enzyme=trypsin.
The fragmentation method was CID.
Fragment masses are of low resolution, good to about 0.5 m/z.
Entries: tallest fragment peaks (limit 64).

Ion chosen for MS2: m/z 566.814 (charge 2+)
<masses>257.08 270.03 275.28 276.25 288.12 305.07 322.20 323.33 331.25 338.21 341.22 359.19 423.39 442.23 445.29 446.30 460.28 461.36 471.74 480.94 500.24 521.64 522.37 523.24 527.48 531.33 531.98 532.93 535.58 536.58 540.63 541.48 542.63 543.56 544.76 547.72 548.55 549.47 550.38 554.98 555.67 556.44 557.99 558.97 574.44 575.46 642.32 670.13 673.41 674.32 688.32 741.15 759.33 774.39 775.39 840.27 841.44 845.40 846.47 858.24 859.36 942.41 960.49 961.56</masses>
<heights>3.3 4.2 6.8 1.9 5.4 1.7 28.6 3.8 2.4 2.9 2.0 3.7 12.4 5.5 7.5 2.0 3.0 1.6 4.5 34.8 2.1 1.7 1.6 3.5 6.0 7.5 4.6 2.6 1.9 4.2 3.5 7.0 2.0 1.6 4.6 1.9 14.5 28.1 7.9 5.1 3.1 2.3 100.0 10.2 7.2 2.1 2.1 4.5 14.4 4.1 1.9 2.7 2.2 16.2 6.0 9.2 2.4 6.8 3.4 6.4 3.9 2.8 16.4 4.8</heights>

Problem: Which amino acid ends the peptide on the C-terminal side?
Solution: Lysine (K)

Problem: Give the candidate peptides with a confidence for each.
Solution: {"ATDATVEAVKK": "99%"}

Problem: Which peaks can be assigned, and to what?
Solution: {"275.28": "y2", "445.29": "y4", "574.44": "y5", "673.41": "y6", "774.39": "y7", "845.40": "y8", "423.39": "y8 2+", "960.49": "y9", "480.94": "y9 2+", "288.12": "b3", "359.19": "b4", "460.28": "b5", "688.32": "b7", "759.33": "b8", "942.41": "y9-H2O", "270.03": "b3-H2O", "442.23": "b5-H2O", "840.27": "b9-H2O", "331.25": "a4", "557.99": "precursor-H2O 2+", "446.30": "y4 isotope", "575.46": "y5 isotope", "674.32": "y6 isotope", "775.39": "y7 isotope", "841.44": "b9-H2O isotope", "846.47": "y8 isotope", "961.56": "y9 isotope"}

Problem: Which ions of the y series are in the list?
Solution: y2, y4, y5, y6, y7, y8 and y9.

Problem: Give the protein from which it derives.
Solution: Chaperonin GroEL (groEL, A0A1M5YVS5, Butyrivibrio fibrisolvens), residues 122 to 132.

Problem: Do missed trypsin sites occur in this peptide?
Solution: 1; cleavage was missed after K10.

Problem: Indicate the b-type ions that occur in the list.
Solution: b3, b4, b5, b7 and b8.